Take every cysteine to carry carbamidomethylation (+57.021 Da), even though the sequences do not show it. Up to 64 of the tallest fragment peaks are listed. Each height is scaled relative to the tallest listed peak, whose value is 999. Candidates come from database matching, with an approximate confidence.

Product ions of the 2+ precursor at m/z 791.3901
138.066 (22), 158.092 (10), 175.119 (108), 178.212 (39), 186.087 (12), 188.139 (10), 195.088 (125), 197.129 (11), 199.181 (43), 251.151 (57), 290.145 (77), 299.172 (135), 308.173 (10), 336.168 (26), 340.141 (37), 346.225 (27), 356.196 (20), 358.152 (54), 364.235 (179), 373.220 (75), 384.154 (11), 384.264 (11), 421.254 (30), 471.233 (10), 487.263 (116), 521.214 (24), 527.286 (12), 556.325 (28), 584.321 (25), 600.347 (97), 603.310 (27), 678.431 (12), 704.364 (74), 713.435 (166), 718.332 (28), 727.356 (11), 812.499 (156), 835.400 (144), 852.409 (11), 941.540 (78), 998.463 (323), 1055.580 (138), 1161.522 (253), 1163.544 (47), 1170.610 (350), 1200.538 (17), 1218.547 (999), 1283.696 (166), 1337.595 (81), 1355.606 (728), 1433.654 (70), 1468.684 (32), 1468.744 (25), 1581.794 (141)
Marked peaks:
m/z 175.12: y1
m/z 290.15: y2
m/z 603.31: y5
m/z 704.36: y6
m/z 835.40: y7
m/z 998.46: y8
m/z 1161.52: y9
m/z 1218.55: y10
m/z 1355.61: y11
m/z 1468.68: y12
m/z 364.24: b3
m/z 421.25: b4
m/z 584.32: b5
m/z 158.09: y1-17
m/z 1200.54: y10-18
m/z 1337.60: y11-18
m/z 346.23: b3-18
m/z 199.18: a2
m/z 556.33: a5
m/z 195.09: HG internal
m/z 251.15: LH internal
m/z 308.17: LHG internal
m/z 358.15: HGY internal
m/z 384.15: GYY internal
m/z 471.23: LHGY internal
m/z 521.21: HGYY internal
Putative peptide: ILHGYYMTALEDR
Confidence: very strong, 99%
Molecular formula: C71H108N18O21S
Calculated mass: 1580.7657 Da
Precursor error: -0.0 ppm
Backbone bonds with an ion: 10 of 12
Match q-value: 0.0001
Stretches of unproven order: A9-E11

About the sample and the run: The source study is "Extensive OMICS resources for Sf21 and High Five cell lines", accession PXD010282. The study covers Spodoptera frugiperda and Trichoplusia ni. The sample: strain: High Five; material: cells; extract: tryptic peptides, high pH reversed-phase prefractionated; method: MaxQuant Andromeda peak list, HCD FTMS. The sample was digested using trypsin. The peak lists were processed by MaxQuant, which moves fragments of known charge to their 1+ m/z.